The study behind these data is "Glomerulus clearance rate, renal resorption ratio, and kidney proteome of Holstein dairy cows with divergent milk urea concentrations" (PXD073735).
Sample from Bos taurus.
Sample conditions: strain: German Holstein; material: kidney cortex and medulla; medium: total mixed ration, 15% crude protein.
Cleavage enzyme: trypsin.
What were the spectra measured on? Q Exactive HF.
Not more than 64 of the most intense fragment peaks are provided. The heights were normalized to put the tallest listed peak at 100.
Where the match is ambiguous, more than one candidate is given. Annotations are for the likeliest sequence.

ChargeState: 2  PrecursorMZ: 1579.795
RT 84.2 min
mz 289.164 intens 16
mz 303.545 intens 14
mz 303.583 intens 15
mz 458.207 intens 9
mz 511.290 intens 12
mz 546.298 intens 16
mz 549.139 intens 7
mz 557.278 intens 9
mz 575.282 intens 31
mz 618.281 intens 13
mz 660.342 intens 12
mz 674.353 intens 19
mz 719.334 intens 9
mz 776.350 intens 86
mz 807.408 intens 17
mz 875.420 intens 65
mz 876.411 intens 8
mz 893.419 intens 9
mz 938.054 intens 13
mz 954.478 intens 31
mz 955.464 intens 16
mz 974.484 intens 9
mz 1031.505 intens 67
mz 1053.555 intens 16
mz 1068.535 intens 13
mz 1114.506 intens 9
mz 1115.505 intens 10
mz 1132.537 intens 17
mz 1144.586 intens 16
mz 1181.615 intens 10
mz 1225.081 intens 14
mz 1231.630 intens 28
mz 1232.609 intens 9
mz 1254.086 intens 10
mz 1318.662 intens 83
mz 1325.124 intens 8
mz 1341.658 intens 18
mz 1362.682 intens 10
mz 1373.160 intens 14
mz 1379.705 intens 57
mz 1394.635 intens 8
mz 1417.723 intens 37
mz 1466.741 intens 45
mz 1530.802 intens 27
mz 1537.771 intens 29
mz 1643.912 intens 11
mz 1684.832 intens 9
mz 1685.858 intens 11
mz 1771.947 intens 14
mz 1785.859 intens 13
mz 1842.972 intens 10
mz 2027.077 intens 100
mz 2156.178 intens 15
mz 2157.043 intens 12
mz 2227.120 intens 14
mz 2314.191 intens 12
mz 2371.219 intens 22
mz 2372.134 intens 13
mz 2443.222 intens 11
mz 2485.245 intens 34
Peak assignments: {"y2 +NR": 289.16, "y5 +AEE": 618.28, "y6 +T": 719.33, "y7 +G": 776.35, "y8 +V": 875.42, "y9 +V": 974.48, "y10 +G": 1031.51, "y11 +I": 1144.59, "y12 +S": 1231.63, "y13 +S": 1318.66, "y14 +V": 1417.72, "y15 +L": 1530.80, "y16 +L": 1643.91, "y17 +Q": 1771.95, "y18 +A": 1842.97, "y20 +PS": 2027.08, "y22 +AE": 2227.12, "y23 +S": 2314.19, "y24 +G": 2371.22, "y25 +N": 2485.25, "b6": 575.28, "b7 +V": 674.35, "b12": 1132.54, "b5-H2O": 458.21, "b6-CH4SO": 511.29, "b6-H2O": 557.28, "b12-CH4SO": 1068.54, "b12-H2O": 1114.51, "b12-NH3": 1115.51}
Suggested sequence: SGLAM[Oxidation]VVNGSAEPSAQLLVSSIGVVGTAEENR (confidence 90%)
Elemental formula: C132H224N38O49S; Calculated mass: 3157.5925 Da; Intensity explained: 62%; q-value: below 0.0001